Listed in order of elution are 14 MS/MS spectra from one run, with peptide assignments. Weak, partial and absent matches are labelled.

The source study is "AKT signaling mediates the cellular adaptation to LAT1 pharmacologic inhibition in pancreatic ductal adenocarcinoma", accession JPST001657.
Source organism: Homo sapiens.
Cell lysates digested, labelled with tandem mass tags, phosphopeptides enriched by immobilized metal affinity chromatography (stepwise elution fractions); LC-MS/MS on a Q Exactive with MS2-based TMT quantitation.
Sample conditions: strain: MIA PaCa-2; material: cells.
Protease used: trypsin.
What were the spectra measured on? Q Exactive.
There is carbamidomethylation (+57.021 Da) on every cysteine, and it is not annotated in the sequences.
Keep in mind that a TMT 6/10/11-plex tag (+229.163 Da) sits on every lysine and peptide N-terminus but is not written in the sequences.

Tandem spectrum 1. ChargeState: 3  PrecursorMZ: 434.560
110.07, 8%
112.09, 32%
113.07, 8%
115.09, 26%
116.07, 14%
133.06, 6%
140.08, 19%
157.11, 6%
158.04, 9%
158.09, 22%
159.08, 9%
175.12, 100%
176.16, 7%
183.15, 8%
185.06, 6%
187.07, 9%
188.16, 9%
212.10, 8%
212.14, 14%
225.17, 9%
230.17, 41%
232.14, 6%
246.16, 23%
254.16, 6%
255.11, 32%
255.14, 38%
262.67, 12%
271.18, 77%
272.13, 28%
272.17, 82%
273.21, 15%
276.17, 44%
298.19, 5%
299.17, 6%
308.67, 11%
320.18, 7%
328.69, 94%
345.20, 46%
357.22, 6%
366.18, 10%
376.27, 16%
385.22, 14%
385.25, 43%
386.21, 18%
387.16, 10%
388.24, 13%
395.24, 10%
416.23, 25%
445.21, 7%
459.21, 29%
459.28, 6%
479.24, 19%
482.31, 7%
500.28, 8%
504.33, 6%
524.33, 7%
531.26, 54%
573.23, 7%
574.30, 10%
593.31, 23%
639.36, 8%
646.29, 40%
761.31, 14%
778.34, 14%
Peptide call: N(+0.98)ADDDRIPR [confident, 99%]
Theoretical neutral mass: 1300.6574 Da
Ions assigned: 112.09 -> immonium R-NH3; 157.11 -> y1-H2O; 158.09 -> y1-NH3; 159.08 -> internal AD-CO; 175.12 -> y1; 187.07 -> internal AD; 230.17 -> cleaved tag; 254.16 -> y2-H2O; 255.14 -> y2-NH3; 262.67 -> y4-NH3^2+; 271.18 -> y4^2+; 272.13 -> internal DR; 272.17 -> y2; 320.18 -> y5-NH3^2+; 328.69 -> y5^2+; 345.20 -> b1; 385.22 -> internal DRI; 385.25 -> y3; 386.21 -> y6^2+; 387.16 -> internal DDR; 388.24 -> a2; 416.23 -> b2; 459.21 -> b6^2+; 479.24 -> y8^2+; 524.33 -> y4-NH3; 531.26 -> b3; 639.36 -> y5-NH3; 646.29 -> b4; 761.31 -> b5

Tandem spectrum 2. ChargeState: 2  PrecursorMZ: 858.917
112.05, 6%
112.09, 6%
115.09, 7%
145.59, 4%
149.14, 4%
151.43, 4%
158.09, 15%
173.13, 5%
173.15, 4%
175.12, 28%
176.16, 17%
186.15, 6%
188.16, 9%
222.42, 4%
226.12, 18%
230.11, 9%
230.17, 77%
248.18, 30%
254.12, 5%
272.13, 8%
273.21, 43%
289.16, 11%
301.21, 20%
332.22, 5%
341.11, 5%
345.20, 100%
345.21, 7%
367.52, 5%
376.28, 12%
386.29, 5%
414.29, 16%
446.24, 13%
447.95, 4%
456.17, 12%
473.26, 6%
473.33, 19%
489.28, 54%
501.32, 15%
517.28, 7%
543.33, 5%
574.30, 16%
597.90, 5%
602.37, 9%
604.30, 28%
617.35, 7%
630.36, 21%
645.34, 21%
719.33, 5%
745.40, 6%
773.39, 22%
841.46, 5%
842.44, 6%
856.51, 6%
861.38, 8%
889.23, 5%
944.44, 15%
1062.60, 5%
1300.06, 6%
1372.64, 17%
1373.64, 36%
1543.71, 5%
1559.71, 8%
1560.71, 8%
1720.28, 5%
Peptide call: N(+0.98)TAGAQPQDDSIGGR [confident, 99%]
Theoretical neutral mass: 1715.8277 Da
Ions assigned: 112.09 -> immonium R-NH3; 158.09 -> y1-NH3; 175.12 -> y1; 230.11 -> internal TAG; 230.17 -> cleaved tag; 272.13 -> y3-NH3; 289.16 -> y3; 345.20 -> b1; 446.24 -> b2; 456.17 -> internal PQDD; 489.28 -> y5; 517.28 -> b3; 574.30 -> b4; 604.30 -> y6; 617.35 -> a5; 645.34 -> b5; 719.33 -> y7; 745.40 -> a6; 773.39 -> b6; 944.44 -> y9; 1372.64 -> y14

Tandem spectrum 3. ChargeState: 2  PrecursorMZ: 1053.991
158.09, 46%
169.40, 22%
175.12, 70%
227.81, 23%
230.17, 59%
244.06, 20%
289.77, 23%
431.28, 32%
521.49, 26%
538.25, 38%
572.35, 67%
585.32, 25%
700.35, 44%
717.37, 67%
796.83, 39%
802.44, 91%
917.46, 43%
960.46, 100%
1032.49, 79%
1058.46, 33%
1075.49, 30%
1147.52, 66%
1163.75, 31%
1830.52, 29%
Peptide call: SREDAGDN(+0.98)DDTEGAIGVR [probable, 90%]
Theoretical neutral mass: 2105.9664 Da
Ions assigned: 158.09 -> y1-NH3; 175.12 -> y1; 230.17 -> cleaved tag; 572.35 -> y6; 585.32 -> b3-NH3; 700.35 -> b4-NH3; 717.37 -> b4; 796.83 -> b13^2+; 802.44 -> y8; 917.46 -> y9; 960.46 -> b7; 1032.49 -> y10; 1058.46 -> b8-NH3; 1075.49 -> b8; 1147.52 -> y11

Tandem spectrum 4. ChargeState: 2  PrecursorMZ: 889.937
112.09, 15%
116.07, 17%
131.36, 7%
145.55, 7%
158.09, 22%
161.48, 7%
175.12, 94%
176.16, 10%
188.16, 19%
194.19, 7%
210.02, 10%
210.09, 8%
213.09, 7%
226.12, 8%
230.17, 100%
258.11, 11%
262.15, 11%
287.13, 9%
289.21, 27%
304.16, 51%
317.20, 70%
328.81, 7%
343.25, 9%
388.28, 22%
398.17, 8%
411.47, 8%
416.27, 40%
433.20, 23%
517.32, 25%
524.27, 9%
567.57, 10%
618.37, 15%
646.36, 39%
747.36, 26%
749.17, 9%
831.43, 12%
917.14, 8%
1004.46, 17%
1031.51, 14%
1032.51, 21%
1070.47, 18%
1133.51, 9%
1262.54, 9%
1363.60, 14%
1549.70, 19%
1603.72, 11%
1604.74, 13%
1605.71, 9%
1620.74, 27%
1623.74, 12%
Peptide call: SVTEQ(+0.98)GAELSNEER [likely, 80%]; or SVTEQGAELSN(+0.98)EER [unlikely, 15%]
These differ only in where the modification sits.
Ions assigned, taking the likeliest candidate: 112.09 -> immonium R-NH3; 158.09 -> y1-NH3; 175.12 -> y1; 230.17 -> cleaved tag; 258.11 -> internal Q(+0.98)GA; 287.13 -> y2-NH3; 289.21 -> a1; 304.16 -> y2; 317.20 -> b1; 388.28 -> a2; 416.27 -> b2; 433.20 -> y3; 517.32 -> b3; 618.37 -> a4; 646.36 -> b4; 747.36 -> y6; 1004.46 -> y9; 1032.51 -> b8; 1133.51 -> y10; 1262.54 -> y11; 1363.60 -> y12; 1604.74 -> b13

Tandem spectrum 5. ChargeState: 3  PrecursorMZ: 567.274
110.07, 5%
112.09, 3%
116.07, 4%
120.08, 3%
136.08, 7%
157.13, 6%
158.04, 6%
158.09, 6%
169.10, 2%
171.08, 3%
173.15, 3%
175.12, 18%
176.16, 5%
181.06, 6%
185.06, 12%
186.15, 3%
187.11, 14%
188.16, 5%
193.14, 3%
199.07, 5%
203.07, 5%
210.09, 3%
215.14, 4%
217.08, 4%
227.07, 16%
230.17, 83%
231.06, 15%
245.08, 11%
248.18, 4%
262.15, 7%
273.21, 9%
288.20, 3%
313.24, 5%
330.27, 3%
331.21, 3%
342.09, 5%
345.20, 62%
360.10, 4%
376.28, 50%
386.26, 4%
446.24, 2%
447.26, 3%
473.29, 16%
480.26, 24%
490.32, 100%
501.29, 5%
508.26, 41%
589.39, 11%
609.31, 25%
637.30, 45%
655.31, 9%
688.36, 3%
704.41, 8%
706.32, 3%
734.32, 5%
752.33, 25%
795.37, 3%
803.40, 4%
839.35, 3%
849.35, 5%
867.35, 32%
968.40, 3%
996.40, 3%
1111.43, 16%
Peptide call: DYEN(+0.98)DEDVNK [confident, 99%]
Theoretical neutral mass: 1698.7990 Da
Ions assigned: 136.08 -> immonium Y; 203.07 -> internal N(+0.98)D-CO; 217.08 -> internal EN(+0.98)-CO; 227.07 -> internal EN(+0.98)-H2O; 230.17 -> cleaved tag; 231.06 -> internal N(+0.98)D; 245.08 -> internal EN(+0.98); 342.09 -> internal EN(+0.98)D-H2O; 345.20 -> b1; 360.10 -> internal EN(+0.98)D; 376.28 -> y1; 473.29 -> y2-NH3; 480.26 -> a2; 490.32 -> y2; 508.26 -> b2; 589.39 -> y3; 609.31 -> a3; 637.30 -> b3; 704.41 -> y4; 734.32 -> b4-H2O; 752.33 -> b4; 849.35 -> b5-H2O; 867.35 -> b5; 968.40 -> a6; 996.40 -> b6; 1111.43 -> b7

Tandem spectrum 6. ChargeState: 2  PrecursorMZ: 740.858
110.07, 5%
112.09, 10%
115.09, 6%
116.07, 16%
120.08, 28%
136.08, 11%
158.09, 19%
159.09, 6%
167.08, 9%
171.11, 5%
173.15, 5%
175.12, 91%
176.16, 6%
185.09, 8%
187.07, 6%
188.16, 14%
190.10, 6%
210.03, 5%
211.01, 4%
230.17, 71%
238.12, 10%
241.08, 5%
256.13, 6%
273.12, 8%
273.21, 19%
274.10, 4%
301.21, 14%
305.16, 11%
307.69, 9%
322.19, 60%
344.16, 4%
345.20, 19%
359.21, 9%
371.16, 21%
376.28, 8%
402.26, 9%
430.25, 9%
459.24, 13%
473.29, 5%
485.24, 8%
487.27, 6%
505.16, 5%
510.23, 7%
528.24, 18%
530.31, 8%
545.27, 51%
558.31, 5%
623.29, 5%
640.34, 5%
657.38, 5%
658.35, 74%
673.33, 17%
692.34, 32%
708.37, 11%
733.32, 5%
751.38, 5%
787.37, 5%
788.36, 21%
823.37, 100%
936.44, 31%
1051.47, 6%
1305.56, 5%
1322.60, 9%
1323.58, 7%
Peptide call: AEN(+0.98)YDIPSADR [probable, 95%]
Theoretical neutral mass: 1479.7044 Da
Ions assigned: 112.09 -> immonium R-NH3; 136.08 -> immonium Y; 158.09 -> y1-NH3; 167.08 -> internal PS-H2O; 175.12 -> y1; 185.09 -> internal PS; 187.07 -> internal AD; 230.17 -> cleaved tag; 238.12 -> internal PSA-H2O; 256.13 -> internal PSA; 273.12 -> y2-NH3; 273.21 -> a1; 274.10 -> internal SAD; 301.21 -> b1; 344.16 -> y3-NH3; 371.16 -> internal PSAD; 402.26 -> a2; 430.25 -> b2; 528.24 -> b3-NH3; 545.27 -> b3; 640.34 -> y6-H2O; 658.35 -> y6; 823.37 -> b5; 936.44 -> b6; 1051.47 -> y9

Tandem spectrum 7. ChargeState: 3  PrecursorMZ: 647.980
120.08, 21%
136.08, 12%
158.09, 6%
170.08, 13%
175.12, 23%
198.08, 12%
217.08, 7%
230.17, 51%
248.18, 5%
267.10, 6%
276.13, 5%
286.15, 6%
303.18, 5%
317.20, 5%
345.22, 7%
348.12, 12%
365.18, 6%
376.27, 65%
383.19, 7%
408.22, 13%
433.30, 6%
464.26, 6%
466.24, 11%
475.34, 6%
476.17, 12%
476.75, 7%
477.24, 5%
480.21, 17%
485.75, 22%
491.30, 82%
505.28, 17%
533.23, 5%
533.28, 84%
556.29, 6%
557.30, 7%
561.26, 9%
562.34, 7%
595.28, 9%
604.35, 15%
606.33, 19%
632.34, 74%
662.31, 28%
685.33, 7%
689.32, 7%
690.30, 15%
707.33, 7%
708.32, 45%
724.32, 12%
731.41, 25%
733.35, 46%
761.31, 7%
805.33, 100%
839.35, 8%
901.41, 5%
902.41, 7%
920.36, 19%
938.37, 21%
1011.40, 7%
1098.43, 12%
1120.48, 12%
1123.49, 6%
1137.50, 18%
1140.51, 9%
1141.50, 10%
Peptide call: SSEVVLSGDDEEYQR [confident, 99%]
Theoretical neutral mass: 1940.9166 Da
Cleavage: one end was not made by the enzyme
Ions assigned: 136.08 -> immonium Y; 158.09 -> y1-NH3; 175.12 -> y1; 230.17 -> cleaved tag; 286.15 -> y2-NH3; 303.18 -> y2; 317.20 -> b1; 466.24 -> y3; 505.28 -> a3; 533.28 -> b3; 595.28 -> y4; 604.35 -> a4; 632.34 -> b4; 724.32 -> y5; 731.41 -> b5; 839.35 -> y6; 1011.40 -> y8; 1098.43 -> y9

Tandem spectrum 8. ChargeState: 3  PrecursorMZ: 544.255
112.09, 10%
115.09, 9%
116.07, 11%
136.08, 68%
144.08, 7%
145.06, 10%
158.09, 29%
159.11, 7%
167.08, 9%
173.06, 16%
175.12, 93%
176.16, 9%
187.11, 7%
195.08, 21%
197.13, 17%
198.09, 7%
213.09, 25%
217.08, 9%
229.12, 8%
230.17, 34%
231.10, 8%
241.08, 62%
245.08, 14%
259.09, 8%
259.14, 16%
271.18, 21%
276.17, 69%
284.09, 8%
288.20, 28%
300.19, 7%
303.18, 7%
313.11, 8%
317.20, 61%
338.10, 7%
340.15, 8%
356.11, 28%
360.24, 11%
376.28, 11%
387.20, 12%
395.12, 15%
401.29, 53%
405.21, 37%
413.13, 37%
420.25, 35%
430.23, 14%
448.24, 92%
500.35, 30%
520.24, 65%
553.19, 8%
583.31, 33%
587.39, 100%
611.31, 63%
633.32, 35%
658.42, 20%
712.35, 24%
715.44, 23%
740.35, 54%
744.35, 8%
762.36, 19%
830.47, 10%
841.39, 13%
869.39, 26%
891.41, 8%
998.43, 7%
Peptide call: SMYEEEIN(+0.98)ETR [confident, 99%]
Theoretical neutral mass: 1629.7395 Da
Ions assigned: 112.09 -> immonium R-NH3; 136.08 -> immonium Y; 158.09 -> y1-NH3; 175.12 -> y1; 213.09 -> internal ET-H2O; 217.08 -> internal N(+0.98)E-CO; 229.12 -> internal IN(+0.98); 230.17 -> cleaved tag; 231.10 -> internal ET; 241.08 -> internal EE-H2O; 245.08 -> internal N(+0.98)E; 259.09 -> internal EE; 259.14 -> y2-NH3; 276.17 -> y2; 317.20 -> b1; 387.20 -> y3-H2O; 405.21 -> y3; 420.25 -> a2; 430.23 -> b2-H2O; 448.24 -> b2; 520.24 -> y4; 583.31 -> a3; 611.31 -> b3; 633.32 -> y5; 712.35 -> a4; 740.35 -> b4; 744.35 -> y6-H2O; 762.36 -> y6; 841.39 -> a5; 869.39 -> b5; 891.41 -> y7; 998.43 -> b6

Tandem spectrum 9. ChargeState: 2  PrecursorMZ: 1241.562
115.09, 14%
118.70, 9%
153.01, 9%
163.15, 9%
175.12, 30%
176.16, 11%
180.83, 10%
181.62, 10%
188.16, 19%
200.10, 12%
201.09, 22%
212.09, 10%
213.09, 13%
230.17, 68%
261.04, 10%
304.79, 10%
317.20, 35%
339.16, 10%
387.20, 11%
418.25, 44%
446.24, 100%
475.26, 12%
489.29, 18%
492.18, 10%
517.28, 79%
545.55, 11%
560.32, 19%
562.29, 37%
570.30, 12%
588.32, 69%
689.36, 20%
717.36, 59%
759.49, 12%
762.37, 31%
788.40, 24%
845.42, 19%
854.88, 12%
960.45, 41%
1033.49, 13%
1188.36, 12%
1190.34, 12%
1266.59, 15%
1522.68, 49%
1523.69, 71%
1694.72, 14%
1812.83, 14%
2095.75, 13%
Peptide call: SEAAEAGN(+0.98)GAETMAAEAESAQTR [probable, 90%]
Theoretical neutral mass: 2481.1128 Da
Ions assigned: 175.12 -> y1; 200.10 -> internal AQ; 201.09 -> internal EA; 230.17 -> cleaved tag; 317.20 -> b1; 387.20 -> y3-NH3; 418.25 -> a2; 446.24 -> b2; 475.26 -> y4; 489.29 -> a3; 517.28 -> b3; 560.32 -> a4; 562.29 -> y5; 588.32 -> b4; 689.36 -> a5; 717.36 -> b5; 762.37 -> y7; 788.40 -> b6; 845.42 -> b7; 960.45 -> b8; 1033.49 -> y10; 1522.68 -> y15; 1523.69 -> y15 iso1; 1694.72 -> y17

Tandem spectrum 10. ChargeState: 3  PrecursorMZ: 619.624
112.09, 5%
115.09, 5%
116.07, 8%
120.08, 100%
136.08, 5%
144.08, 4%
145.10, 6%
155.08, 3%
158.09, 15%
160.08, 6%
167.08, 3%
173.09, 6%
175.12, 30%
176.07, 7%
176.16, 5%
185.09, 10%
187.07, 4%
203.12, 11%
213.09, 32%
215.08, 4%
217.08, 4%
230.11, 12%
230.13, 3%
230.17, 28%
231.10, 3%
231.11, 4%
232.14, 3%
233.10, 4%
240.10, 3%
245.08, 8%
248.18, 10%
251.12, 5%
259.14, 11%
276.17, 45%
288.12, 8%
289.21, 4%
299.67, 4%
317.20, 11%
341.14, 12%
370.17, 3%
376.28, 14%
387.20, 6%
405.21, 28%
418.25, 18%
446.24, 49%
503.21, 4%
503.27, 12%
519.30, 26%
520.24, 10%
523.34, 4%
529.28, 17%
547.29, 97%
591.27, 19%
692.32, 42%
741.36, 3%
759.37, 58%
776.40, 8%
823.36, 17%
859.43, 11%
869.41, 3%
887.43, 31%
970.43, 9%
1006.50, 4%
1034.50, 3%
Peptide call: SETPDQFMTADETR [confident, 99%]
Theoretical neutral mass: 1855.8461 Da
Cleavage: one end was not made by the enzyme
Ions assigned: 112.09 -> immonium R-NH3; 120.08 -> immonium F; 145.10 -> internal TA-CO; 155.08 -> internal TA-H2O; 158.09 -> y1-NH3; 173.09 -> internal TA; 175.12 -> y1; 185.09 -> internal PD-CO; 187.07 -> internal AD; 213.09 -> internal PD; 215.08 -> internal MT-H2O; 217.08 -> internal DE-CO; 230.17 -> cleaved tag; 231.10 -> internal ET; 233.10 -> internal MT; 245.08 -> internal DE; 259.14 -> y2-NH3; 276.17 -> y2; 288.12 -> internal TAD; 289.21 -> a1; 317.20 -> b1; 341.14 -> internal PDQ; 387.20 -> y3-H2O; 405.21 -> y3; 418.25 -> a2; 446.24 -> b2; 503.21 -> y4-NH3; 519.30 -> a3; 520.24 -> y4; 529.28 -> b3-H2O; 547.29 -> b3; 591.27 -> y5; 692.32 -> y6; 741.36 -> b5-H2O; 759.37 -> b5; 823.36 -> y7; 859.43 -> a6; 869.41 -> b6-H2O; 887.43 -> b6; 970.43 -> y8; 1006.50 -> a7; 1034.50 -> b7

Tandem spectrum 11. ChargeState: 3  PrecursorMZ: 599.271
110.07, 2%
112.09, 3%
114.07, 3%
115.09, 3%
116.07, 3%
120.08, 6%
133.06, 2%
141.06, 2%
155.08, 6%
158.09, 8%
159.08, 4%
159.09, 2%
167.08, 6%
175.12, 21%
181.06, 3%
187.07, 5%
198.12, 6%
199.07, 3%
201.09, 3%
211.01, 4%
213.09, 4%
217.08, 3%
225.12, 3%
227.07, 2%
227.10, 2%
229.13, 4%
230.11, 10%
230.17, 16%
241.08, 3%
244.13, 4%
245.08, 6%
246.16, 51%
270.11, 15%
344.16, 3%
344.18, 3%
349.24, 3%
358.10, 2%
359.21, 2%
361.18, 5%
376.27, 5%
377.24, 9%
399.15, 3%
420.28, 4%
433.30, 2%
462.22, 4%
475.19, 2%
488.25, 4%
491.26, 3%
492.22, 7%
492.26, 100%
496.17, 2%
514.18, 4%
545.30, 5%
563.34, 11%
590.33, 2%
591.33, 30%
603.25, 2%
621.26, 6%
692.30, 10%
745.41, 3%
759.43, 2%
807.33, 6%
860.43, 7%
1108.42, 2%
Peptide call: FDVPGDEN(+0.98)AEMDAR [confident, 99%]
Theoretical neutral mass: 1794.7933 Da
Ions assigned: 112.09 -> immonium R-NH3; 120.08 -> immonium F; 155.08 -> internal PG; 158.09 -> y1-NH3; 159.08 -> internal N(+0.98)A-CO; 175.12 -> y1; 187.07 -> internal N(+0.98)A; 201.09 -> internal AE; 217.08 -> internal DE-CO; 227.07 -> internal DE-H2O; 229.13 -> y2-NH3; 230.17 -> cleaved tag; 245.08 -> internal DE; 246.16 -> y2; 270.11 -> internal PGD; 344.16 -> y3-NH3; 349.24 -> a1; 361.18 -> y3; 377.24 -> b1; 399.15 -> internal PGDE; 475.19 -> y4-NH3; 492.22 -> y4; 492.26 -> b2; 514.18 -> internal PGDEN(+0.98); 563.34 -> a3; 591.33 -> b3; 603.25 -> y5-H2O; 621.26 -> y5; 692.30 -> y6; 745.41 -> b5; 807.33 -> y7; 860.43 -> b6; 1108.42 -> y10

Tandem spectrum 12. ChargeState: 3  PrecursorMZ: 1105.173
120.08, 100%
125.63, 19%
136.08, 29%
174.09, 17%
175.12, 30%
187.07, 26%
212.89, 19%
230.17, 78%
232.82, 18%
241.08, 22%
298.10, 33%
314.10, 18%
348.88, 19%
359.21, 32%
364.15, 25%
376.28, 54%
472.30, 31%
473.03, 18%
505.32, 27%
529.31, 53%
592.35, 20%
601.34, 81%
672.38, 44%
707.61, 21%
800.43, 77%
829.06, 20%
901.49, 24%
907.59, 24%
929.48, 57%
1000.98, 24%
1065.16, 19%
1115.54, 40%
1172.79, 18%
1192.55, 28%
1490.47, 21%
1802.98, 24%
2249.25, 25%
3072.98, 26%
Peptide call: EIEAQEGEDDTFLTAQDGEEEENEK [probable, 90%]
Theoretical neutral mass: 3312.5047 Da
Cleavage: one end was not made by the enzyme
Ions assigned: 120.08 -> immonium F; 187.07 -> internal EG; 230.17 -> cleaved tag; 359.21 -> b1; 364.15 -> internal DTF; 376.28 -> y1; 472.30 -> b2; 505.32 -> y2; 601.34 -> b3; 672.38 -> b4; 800.43 -> b5; 929.48 -> b6; 1115.54 -> b8; 1192.55 -> y8

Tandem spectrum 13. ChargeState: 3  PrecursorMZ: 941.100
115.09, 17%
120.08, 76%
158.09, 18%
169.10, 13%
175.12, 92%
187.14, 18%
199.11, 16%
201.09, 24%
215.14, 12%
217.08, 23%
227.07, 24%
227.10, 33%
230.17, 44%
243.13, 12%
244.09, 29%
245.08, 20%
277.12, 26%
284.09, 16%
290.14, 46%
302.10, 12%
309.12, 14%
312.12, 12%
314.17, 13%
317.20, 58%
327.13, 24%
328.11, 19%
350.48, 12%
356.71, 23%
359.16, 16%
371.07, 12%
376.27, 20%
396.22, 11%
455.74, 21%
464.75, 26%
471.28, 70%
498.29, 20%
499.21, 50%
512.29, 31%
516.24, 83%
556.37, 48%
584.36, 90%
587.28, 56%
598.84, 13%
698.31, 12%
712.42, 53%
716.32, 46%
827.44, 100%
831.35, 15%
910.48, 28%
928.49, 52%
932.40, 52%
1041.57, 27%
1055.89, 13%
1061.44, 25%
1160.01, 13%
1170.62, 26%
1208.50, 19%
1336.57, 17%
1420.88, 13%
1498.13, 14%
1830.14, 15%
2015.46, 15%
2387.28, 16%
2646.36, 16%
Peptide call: SPGIQDTLEAEDGAFETDEAPEDR [confident, 99%]
Theoretical neutral mass: 2820.2776 Da
Cleavage: one end was not made by the enzyme
Ions assigned: 120.08 -> immonium F; 158.09 -> y1-NH3; 169.10 -> internal AP; 175.12 -> y1; 187.14 -> internal TL-CO; 199.11 -> internal PE-CO; 201.09 -> internal EA; 215.14 -> internal TL; 217.08 -> internal DT; 227.07 -> internal ED-H2O; 227.10 -> internal PE; 230.17 -> cleaved tag; 243.13 -> internal LE; 244.09 -> internal QD; 245.08 -> internal ED; 277.12 -> internal FE; 284.09 -> internal EDG-H2O; 290.14 -> y2; 302.10 -> internal EDG; 314.17 -> internal LEA; 317.20 -> b1; 396.22 -> internal PGIQ; 471.28 -> b3; 499.21 -> y4-NH3; 516.24 -> y4; 556.37 -> a4; 584.36 -> b4; 587.28 -> y5; 698.31 -> y6-H2O; 712.42 -> b5; 716.32 -> y6; 827.44 -> b6; 831.35 -> y7; 910.48 -> b7-H2O; 928.49 -> b7; 932.40 -> y8; 1041.57 -> b8; 1061.44 -> y9; 1170.62 -> b9; 1208.50 -> y10; 1336.57 -> y12

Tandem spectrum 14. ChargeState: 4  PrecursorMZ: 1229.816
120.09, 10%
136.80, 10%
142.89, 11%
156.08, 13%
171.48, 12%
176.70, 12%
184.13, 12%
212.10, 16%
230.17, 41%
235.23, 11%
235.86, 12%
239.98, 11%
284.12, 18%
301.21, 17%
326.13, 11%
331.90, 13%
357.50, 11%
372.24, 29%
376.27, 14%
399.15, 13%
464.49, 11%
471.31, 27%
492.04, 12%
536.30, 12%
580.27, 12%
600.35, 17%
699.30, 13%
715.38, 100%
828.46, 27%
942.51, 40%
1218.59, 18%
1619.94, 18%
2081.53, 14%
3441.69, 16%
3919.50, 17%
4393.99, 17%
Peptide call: AAVEDINPADDPNNQGEDEFEEAEQVREENLPDENEEQK as its M+2 isotope [possible, 45%]
Ions assigned: 212.10 -> internal NP; 230.17 -> cleaved tag; 284.12 -> internal PAD; 301.21 -> b1; 372.24 -> b2; 376.27 -> y1; 399.15 -> internal PADD; 471.31 -> b3; 600.35 -> b4; 715.38 -> b5; 828.46 -> b6; 942.51 -> b7